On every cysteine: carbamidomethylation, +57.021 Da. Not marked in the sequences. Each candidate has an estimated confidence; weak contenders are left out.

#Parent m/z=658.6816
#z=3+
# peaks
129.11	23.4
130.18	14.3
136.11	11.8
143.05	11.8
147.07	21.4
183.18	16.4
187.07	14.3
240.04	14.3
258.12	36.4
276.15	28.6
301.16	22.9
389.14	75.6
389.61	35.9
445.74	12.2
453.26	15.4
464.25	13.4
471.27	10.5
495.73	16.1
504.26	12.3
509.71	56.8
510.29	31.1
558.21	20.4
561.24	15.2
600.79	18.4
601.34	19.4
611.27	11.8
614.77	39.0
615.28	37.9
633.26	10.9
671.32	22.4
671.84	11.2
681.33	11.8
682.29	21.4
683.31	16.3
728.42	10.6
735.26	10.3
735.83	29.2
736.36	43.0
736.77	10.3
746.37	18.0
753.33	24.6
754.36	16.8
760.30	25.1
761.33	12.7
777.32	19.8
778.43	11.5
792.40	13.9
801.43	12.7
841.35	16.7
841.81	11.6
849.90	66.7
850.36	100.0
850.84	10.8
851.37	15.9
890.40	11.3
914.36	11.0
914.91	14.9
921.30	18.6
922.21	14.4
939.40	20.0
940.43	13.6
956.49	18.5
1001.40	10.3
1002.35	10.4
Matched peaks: 147.07 is y1, 276.15 is y2, 504.26 is y4, 633.26 is y5, 746.37 is y6, 956.49 is y8, 777.32 is b6, 389.14 is b6 2+, 890.40 is b7, 445.74 is b7 2+, 509.71 is b8 2+, 558.21 is b9 2+, 614.77 is b10 2+, 671.32 is b11 2+, 736.36 is b12 2+, 792.40 is b13 2+, 850.36 is b14 2+, 914.36 is b15 2+, 258.12 is y2-H2O, 728.42 is y6-H2O, 760.30 is b6-NH3, 129.11 is a1 or y1-H2O, 136.11 is imm. Y, 761.33 is b6-NH3 isotope, 778.43 is b6 isotope
Top candidate: RRGEYDLQPIIELDEK (confidence 0.99)
Modified residues: none
Mass error: +0.6 ppm
Bonds covered: 10 of 15
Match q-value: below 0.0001
Protein match: Serine--tRNA ligase (serS, Q10YR2)
Neutral mass: 1973.023 Da
Stretches of unproven order: R1-D6

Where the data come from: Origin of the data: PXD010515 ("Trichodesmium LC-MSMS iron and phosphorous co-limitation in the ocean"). Derived from Trichodesmium erythraeum IMS101. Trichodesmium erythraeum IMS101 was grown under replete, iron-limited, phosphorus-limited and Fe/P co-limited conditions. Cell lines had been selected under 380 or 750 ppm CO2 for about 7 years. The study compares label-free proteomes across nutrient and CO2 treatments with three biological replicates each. Conditions of this sample: strain: IMS101. Digestion was done with trypsin. The spectra were recorded on Orbitrap Fusion. Fragment tolerance: 0.5 m/z.